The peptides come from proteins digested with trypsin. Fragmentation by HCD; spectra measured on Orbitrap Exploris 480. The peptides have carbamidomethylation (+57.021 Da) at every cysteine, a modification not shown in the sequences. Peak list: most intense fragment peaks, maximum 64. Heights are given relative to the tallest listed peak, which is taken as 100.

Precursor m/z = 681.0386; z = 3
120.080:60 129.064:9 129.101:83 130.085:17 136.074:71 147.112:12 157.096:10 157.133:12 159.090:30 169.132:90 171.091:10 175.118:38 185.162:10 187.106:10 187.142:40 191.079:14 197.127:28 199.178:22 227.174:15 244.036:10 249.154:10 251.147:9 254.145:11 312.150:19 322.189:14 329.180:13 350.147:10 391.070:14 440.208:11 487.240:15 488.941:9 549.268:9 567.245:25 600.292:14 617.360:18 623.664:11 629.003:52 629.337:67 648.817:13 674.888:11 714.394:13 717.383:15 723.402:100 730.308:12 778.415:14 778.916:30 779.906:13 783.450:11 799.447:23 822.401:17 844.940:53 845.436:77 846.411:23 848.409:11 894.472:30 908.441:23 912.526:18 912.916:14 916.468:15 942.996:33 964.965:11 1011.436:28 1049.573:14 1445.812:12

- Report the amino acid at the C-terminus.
  R, that is, arginine.

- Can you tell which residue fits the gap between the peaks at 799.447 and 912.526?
  For a gap of 113.079, the match is leucine or isoleucine (L/I), with residue mass 113.084.

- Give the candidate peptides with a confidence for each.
  GVPVDQPDALHLHQLVFR
Est. probability: 99%

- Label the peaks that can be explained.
  m/z 120.080: F immonium
m/z 129.101: a2
m/z 157.096: b2
m/z 175.118: y1
m/z 254.145: b3
m/z 312.150: internal PVD
m/z 322.189: y2
m/z 440.208: internal PVDQ
m/z 617.360: y10++
m/z 629.003: y16+++
m/z 629.337: y16+++ 13C
m/z 674.888: y11++
m/z 714.394: y12-H2O++
m/z 723.402: y12++
m/z 778.415: y13-H2O++
m/z 778.916: y13-NH3++
m/z 799.447: y6
m/z 844.940: y14++
m/z 845.436: y14++ 13C
m/z 894.472: y15++
m/z 912.526: y7
m/z 942.996: y16++
m/z 1049.573: y8
m/z 1445.812: y12